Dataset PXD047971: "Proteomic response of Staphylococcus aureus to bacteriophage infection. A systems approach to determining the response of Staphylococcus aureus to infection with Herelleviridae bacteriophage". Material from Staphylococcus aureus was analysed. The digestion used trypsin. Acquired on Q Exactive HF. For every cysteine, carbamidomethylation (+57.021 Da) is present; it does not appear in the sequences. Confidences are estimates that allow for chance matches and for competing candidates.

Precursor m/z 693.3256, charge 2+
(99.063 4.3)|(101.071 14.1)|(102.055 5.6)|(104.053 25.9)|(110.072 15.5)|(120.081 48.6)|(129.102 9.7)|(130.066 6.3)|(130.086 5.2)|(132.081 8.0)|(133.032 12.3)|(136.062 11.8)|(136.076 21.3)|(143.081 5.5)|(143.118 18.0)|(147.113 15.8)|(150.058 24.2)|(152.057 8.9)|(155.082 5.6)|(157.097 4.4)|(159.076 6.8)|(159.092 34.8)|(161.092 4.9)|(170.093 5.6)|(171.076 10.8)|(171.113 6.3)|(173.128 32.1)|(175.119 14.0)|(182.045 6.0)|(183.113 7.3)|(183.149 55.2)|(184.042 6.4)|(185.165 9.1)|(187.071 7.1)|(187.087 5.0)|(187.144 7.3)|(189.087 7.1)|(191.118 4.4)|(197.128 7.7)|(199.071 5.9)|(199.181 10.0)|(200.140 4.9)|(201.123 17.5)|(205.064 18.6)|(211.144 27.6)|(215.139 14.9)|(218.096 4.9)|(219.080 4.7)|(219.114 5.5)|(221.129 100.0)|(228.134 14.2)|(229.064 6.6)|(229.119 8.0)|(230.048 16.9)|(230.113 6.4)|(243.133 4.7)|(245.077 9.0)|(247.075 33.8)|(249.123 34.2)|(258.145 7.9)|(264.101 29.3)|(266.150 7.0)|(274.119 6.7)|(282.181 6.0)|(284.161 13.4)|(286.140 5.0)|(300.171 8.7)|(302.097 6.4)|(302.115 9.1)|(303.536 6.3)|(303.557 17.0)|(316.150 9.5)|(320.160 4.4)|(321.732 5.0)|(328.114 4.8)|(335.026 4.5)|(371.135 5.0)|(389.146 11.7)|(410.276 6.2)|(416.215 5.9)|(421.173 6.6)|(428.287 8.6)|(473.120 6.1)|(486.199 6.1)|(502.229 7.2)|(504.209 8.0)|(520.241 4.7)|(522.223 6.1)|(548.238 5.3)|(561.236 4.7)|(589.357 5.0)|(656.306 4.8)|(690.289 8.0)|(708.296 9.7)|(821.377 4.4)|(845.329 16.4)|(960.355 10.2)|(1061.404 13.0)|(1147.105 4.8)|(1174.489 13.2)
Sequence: TFASDWLTSLNM (confident)
Modified residues: none | Molecular formula: C62H92N14O20S | Precursor error: +2.4 ppm | Bond coverage: 7 of 11 | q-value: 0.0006 | Source protein: Glycine--tRNA ligase (glyQS, P67034) | Measured neutral mass: 1384.637 Da | Cleavage: one end was not made by the enzyme
Peak assignments: 150.058 is y1; 264.101 is y2; 249.123 is b2; 320.160 is b3; 522.223 is b5; 708.296 is b6; 821.377 is b7; 247.075 is y2-NH3; 548.238 is y5-NH3; 504.209 is b5-H2O; 690.289 is b6-H2O; 221.129 is a2; 371.135 is int(SDW-H2O); 389.146 is int(SDW); 416.215 is int(TSLN); 421.173 is int(FASD); 502.229 is int(SDWL); 104.053 is immonium M; 120.081 is immonium F; 159.092 is immonium W